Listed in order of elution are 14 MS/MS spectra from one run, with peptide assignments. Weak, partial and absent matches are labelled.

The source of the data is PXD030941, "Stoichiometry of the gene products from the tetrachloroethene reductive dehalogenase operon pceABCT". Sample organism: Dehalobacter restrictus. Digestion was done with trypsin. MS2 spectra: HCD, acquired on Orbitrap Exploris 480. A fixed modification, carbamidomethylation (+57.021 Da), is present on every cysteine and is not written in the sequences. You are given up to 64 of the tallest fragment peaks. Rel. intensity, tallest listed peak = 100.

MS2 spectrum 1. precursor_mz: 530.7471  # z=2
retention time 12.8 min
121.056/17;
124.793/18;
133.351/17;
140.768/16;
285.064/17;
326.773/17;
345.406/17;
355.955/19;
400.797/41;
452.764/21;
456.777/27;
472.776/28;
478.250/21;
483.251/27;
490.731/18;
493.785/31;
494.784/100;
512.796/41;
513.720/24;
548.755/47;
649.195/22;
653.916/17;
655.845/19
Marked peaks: none made
Suggested sequence: none found

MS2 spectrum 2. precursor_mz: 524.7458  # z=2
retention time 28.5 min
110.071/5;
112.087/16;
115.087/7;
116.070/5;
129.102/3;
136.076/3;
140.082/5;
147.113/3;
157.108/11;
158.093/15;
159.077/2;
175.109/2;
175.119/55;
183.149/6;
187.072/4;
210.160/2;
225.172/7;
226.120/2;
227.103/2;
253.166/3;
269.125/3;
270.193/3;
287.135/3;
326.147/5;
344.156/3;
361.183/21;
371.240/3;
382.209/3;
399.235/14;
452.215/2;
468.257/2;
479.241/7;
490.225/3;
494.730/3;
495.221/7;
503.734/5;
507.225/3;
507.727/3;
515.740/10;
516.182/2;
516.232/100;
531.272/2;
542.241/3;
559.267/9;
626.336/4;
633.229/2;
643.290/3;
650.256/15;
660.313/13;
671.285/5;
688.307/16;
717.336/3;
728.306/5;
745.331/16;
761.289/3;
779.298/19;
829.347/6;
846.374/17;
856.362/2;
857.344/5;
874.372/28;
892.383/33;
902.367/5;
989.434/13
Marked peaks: none made
Suggested sequence: no confident match

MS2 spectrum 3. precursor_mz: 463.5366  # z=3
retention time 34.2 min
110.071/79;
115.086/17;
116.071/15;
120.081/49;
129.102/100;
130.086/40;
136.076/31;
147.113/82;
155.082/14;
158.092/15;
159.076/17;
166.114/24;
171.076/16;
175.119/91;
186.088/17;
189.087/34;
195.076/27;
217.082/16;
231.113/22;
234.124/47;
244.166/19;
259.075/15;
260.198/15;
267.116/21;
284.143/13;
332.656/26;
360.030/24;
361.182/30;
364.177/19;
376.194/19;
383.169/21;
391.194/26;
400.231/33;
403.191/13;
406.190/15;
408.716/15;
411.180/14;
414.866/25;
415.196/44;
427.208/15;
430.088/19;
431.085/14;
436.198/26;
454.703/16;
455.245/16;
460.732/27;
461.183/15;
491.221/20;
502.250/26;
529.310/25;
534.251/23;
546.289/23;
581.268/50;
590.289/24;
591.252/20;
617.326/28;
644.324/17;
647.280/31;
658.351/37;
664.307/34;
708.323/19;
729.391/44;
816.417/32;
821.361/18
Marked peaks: 136.076 imm. Y, 158.092 y1-NH3, 166.114 y2^2, 175.119 y1
Suggested sequence: QEM(ox)VM(ox)EYDRR
Assignment confidence: 0.60
Competing matches: none in contention

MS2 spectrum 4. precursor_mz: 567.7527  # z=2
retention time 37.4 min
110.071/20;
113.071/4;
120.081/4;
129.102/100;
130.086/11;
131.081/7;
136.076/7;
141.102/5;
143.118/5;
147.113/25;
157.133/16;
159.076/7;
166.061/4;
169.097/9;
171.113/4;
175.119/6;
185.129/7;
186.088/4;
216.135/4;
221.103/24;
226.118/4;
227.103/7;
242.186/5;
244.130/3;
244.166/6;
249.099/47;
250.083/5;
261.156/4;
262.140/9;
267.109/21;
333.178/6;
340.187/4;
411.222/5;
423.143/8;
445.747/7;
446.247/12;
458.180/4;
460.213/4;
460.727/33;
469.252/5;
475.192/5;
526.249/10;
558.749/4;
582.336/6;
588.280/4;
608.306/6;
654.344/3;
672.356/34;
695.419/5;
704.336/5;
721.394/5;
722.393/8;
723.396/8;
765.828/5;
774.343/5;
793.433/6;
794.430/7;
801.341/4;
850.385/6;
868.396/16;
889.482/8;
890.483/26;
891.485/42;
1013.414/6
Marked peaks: none made
Suggested sequence: no reliable match

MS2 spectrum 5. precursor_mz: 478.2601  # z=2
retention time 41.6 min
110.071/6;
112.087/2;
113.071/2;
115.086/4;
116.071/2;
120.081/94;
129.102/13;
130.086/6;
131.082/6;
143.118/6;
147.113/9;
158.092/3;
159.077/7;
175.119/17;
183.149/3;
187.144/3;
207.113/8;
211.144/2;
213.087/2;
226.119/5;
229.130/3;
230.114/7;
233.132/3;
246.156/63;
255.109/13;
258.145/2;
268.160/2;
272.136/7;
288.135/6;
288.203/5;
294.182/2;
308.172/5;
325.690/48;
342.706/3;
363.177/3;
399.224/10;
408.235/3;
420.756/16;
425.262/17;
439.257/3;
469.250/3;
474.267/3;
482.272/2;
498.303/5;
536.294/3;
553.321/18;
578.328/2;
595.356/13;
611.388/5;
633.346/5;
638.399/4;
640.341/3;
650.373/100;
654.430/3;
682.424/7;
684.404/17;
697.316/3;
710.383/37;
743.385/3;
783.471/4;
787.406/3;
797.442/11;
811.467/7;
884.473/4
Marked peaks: none made
Suggested sequence: unidentified

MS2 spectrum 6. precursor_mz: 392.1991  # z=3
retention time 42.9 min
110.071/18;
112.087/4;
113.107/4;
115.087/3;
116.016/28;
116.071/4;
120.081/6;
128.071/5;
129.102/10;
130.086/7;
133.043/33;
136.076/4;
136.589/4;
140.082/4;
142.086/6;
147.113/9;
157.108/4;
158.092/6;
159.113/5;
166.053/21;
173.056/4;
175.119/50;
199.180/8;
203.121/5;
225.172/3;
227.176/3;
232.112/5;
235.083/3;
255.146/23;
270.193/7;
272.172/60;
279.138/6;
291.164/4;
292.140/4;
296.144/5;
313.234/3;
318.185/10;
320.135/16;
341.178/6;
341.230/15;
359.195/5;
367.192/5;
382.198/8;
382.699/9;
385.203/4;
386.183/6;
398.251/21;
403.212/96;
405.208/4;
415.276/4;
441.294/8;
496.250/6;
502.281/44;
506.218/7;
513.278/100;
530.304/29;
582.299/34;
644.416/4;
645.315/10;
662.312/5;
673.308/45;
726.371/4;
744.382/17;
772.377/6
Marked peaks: 112.087 imm. R-NH3, 133.043 imm. C(cam), 136.589 y2^2, 157.108 y1-H2O, 158.092 y1-NH3, 173.056 int. GD, 175.119 y1, 255.146 y2-NH3, 270.193 b2, 272.172 y2, 313.234 a3, 341.230 b3, 385.203 y3-H2O, 386.183 y3-NH3, 398.251 b4, 403.212 y3, 496.250 b5-NH3, 502.281 y4, 513.278 b5, 645.315 a6, 662.312 y5, 673.308 b6, 744.382 a7, 772.377 b7
Suggested sequence: RLAGDCVMPR
Assignment confidence: 0.99
Competing matches: none in contention

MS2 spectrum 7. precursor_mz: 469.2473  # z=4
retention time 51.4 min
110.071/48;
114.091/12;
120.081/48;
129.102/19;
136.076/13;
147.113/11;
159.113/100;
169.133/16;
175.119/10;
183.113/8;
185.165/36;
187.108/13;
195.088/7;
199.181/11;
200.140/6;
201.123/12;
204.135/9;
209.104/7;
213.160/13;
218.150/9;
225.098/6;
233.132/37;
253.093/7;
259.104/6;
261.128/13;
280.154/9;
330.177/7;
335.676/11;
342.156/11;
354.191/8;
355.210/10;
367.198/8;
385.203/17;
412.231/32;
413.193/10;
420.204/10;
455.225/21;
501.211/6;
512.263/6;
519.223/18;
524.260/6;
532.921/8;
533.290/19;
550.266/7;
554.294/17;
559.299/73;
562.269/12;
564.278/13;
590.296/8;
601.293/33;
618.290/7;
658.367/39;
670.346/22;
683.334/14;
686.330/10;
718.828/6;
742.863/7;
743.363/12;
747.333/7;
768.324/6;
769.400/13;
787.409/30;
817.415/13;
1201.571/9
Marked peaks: 110.071 imm. H, 129.102 y1-H2O, 136.076 imm. Y, 147.113 y1, 185.165 a2, 187.108 y2-NH3, 204.135 y2, 213.160 b2, 367.198 y3, 601.293 y10^2, 1201.571 y10
Suggested sequence: IVILSM(ox)PMSRPEHYGK
Assignment confidence: 0.90
Competing matches: none in contention
Probable co-eluting peptide: M(ox)LSGGGVEVFGHAK (3+), giving 218.150 y2, 261.128 b2, 355.210 y3, 412.231 y4, 519.223 b6, 559.299 y5, 618.290 b7, 658.367 y6, 747.333 b8, 787.409 y7

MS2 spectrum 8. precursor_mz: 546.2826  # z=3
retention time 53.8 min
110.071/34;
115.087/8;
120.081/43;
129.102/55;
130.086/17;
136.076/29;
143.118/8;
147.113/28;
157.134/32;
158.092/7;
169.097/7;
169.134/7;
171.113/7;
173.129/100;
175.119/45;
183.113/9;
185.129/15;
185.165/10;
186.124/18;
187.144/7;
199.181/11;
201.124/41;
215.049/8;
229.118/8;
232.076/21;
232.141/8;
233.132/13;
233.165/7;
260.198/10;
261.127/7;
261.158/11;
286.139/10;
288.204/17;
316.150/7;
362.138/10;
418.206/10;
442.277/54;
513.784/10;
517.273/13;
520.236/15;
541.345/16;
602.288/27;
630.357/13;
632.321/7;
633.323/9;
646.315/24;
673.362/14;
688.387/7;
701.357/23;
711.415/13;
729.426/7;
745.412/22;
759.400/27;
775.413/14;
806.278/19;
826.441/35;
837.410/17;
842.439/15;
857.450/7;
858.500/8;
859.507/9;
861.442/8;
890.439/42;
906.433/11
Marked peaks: 120.081 imm. F, 129.102 y1-H2O, 130.086 y1-NH3, 147.113 y1, 261.158 y2, 520.236 y5, 602.288 b5, 633.323 y6, 673.362 a6, 701.357 b6, 837.410 y8, 857.450 b8
Suggested sequence: RTETNVVGFISGDNK
Assignment confidence: 0.95
Competing matches: none in contention

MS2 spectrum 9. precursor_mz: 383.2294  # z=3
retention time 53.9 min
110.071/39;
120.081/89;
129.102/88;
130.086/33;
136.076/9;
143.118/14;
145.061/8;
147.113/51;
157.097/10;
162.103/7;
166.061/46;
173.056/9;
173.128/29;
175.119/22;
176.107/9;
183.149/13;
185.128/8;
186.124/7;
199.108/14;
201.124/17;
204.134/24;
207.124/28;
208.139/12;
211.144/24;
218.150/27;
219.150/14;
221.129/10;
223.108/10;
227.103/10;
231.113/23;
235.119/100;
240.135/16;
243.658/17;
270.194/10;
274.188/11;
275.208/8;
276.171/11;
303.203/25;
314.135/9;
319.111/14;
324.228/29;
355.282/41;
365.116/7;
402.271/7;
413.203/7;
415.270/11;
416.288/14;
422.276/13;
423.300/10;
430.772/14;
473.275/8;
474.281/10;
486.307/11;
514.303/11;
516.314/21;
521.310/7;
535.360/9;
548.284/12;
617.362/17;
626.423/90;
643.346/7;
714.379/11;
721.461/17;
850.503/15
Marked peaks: 120.081 imm. F, 129.102 y1-H2O, 130.086 y1-NH3, 147.113 y1, 173.128 a2, 201.124 b2, 275.208 y2, 314.135 int. SPE, 413.203 int. PESV, 422.276 y3, 474.281 y8^2, 535.360 y4, 721.461 y6, 850.503 y7
Suggested sequence: ISPESVIFKK
Assignment confidence: 0.98
Competing matches: none in contention

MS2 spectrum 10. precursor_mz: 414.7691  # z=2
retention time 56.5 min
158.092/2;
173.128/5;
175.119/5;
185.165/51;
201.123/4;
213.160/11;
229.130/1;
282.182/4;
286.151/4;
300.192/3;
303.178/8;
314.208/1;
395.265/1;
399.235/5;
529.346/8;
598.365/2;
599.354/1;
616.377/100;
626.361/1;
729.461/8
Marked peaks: 158.092 y1-NH3, 173.128 int. IS-CO, 175.119 y1, 185.165 a2, 201.123 int. IS, 213.160 b2, 229.130 y2-NH3, 282.182 b3-H2O, 286.151 y3-NH3, 300.192 b3, 303.178 y3, 314.208 int. ISI, 395.265 b4-H2O, 399.235 y4-NH3, 529.346 y5, 598.365 y6-H2O, 599.354 y6-NH3, 616.377 y6, 729.461 y7
Suggested sequence: VISILGAR
Assignment confidence: 0.90
Competing matches: none in contention

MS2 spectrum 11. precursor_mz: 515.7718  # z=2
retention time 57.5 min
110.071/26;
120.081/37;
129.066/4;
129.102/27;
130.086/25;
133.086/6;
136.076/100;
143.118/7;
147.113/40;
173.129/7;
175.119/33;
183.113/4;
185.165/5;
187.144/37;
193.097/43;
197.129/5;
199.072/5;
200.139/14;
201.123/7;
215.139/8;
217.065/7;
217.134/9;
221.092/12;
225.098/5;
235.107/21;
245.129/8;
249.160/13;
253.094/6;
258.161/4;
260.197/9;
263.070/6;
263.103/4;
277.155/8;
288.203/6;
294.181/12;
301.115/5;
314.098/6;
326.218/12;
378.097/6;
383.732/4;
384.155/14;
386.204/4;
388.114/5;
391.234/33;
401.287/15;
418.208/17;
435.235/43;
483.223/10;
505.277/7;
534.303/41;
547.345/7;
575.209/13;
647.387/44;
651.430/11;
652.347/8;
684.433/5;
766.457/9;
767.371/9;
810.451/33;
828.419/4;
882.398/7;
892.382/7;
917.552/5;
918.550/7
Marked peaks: 136.076 imm. Y, 175.119 y1, 193.097 a2, 221.092 b2, 384.155 b3, 418.208 y3-NH3, 435.235 y3, 534.303 y4, 647.387 y5, 810.451 y6
Suggested sequence: GYYLVPYR
Assignment confidence: 0.80
Competing matches: none in contention

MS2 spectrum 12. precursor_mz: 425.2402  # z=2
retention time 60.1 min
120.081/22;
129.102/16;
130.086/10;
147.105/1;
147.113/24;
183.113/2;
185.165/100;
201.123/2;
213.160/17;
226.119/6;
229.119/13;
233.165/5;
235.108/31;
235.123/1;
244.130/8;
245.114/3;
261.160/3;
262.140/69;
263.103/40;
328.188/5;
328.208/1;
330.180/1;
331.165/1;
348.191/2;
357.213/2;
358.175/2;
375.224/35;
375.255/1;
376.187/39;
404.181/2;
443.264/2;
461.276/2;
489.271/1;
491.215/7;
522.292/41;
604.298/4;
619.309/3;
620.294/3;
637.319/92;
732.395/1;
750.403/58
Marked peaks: 120.081 imm. F, 129.102 y1-H2O, 130.086 y1-NH3, 147.113 y1, 185.165 a2, 201.123 int. LD-CO, 213.160 b2, 229.119 int. LD, 233.165 int. FL-CO, 235.108 int. DF-CO, 244.130 y2-H2O, 245.114 y2-NH3, 261.160 int. FL, 262.140 y2, 263.103 int. DF, 328.188 b3, 357.213 y3-H2O, 375.224 y3, 376.187 int. LDF, 489.271 int. LDFL, 491.215 int. DFLD, 522.292 y4, 619.309 y5-H2O, 620.294 y5-NH3, 637.319 y5, 732.395 y6-H2O, 750.403 y6
Suggested sequence: VLDFLDK
Assignment confidence: 0.95
Competing matches: none in contention

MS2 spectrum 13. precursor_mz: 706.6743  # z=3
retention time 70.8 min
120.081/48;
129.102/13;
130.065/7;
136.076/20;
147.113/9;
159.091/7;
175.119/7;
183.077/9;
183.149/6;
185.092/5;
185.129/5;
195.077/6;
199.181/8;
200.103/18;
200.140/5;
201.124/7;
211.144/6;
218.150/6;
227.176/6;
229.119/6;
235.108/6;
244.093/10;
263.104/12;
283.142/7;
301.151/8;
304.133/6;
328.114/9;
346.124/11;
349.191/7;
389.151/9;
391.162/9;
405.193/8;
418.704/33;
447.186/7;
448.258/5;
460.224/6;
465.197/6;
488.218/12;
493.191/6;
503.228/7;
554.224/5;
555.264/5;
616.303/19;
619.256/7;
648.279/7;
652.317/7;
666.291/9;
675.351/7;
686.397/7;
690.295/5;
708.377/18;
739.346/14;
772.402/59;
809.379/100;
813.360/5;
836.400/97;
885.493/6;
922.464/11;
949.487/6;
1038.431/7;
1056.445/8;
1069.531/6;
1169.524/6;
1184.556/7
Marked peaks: 120.081 imm. F, 129.102 y1-H2O, 136.076 imm. Y, 147.113 y1, 183.077 b2-NH3, 183.149 int. IP-CO, 185.092 int. PS, 199.181 int. LI-CO, 200.103 b2, 200.140 y2-H2O, 201.124 y2-NH3, 211.144 int. IP, 218.150 y2, 227.176 int. LI, 235.108 int. AY, 244.093 int. DQ, 263.104 int. FD, 283.142 b3-H2O, 301.151 b3, 304.133 int. TMA, 349.191 y3, 389.151 int. PSGM(ox), 391.162 int. FDQ, 418.704 y8^2, 448.258 y4, 488.218 int. PSGM(ox)V, 503.228 b5, 554.224 int. YFDQ, 619.256 int. PSGM(ox)VM, 648.279 b6-H2O, 652.317 y6, 666.291 b6, 675.351 y7-CH4SO, 739.346 y7, 772.402 y8-CH4SO, 813.360 b7, 836.400 y8, 949.487 y9, 1038.431 b9-H2O, 1056.445 b9, 1169.524 b10
Suggested sequence: AQTMAYFDQLIPSGM(ox)VMAK
Assignment confidence: 0.99
Competing matches: none in contention

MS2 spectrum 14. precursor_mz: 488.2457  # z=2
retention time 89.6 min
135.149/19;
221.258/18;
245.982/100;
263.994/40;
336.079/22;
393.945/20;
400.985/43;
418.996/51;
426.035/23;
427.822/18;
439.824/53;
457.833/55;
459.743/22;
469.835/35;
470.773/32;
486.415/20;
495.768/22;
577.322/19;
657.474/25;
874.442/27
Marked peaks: none made
Suggested sequence: no confident match